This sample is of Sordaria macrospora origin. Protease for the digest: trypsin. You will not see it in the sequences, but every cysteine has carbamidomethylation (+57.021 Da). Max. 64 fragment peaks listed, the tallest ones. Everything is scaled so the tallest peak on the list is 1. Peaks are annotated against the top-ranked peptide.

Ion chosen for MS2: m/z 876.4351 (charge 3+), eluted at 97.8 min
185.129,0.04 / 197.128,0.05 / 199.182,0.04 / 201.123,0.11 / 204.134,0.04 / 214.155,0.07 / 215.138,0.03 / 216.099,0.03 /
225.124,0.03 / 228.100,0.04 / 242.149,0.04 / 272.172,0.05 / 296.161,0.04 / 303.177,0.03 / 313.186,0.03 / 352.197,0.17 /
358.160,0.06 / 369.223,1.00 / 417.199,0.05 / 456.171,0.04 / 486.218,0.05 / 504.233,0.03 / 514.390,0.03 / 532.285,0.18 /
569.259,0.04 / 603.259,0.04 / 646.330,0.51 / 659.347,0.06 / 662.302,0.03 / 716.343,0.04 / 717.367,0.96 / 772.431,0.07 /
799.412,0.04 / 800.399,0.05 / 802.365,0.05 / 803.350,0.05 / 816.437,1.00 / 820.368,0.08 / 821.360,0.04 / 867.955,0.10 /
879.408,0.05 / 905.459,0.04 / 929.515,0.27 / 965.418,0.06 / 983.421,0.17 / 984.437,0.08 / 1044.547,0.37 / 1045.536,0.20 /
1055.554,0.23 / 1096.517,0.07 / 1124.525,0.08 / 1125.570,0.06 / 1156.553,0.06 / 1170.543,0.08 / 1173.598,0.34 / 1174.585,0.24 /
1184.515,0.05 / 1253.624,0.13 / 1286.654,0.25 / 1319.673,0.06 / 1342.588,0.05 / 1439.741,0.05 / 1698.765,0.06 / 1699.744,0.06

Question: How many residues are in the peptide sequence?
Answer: 24 residues in total.

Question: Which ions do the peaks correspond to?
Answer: 272.172 -> y2 +PR, 369.223 -> y3 +P, 532.285 -> y4 +Y, 646.330 -> y5 +N, 717.367 -> y6 +A, 816.437 -> y7 +V, 929.515 -> y8 +I, 1044.547 -> y9 +D, 1173.598 -> y10 +E, 1286.654 -> y11 +L, 201.123 -> b2 +LS, 417.199 -> b4 +SE, 504.233 -> b5 +S, 820.368 -> b8 +TSQ, 983.421 -> b9 +Y, 1096.517 -> b10 +L, 1698.765 -> b16, 352.197 -> y3-NH3, 799.412 -> y7-NH3, 1156.553 -> y10-NH3, 486.218 -> b5-H2O, 802.365 -> b8-H2O, 803.350 -> b8-NH3, 965.418 -> b9-H2O, 185.129 -> int(AL), 216.099 -> int(SQ), 358.160 -> int(LED)

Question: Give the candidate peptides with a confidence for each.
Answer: LSSESTSQYLSSALEDIVANYPPR (99%)

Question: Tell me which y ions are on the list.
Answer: y2, y3, y4, y5, y6, y7, y8, y9, y10 and y11.

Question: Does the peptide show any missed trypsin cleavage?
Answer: No site was missed.

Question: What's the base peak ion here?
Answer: The ion at m/z 816.437 is y7, corresponding to the last 7 residues (VANYPPR), charge 1+.

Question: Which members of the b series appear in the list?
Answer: b2, b4, b5, b8, b9, b10 and b16.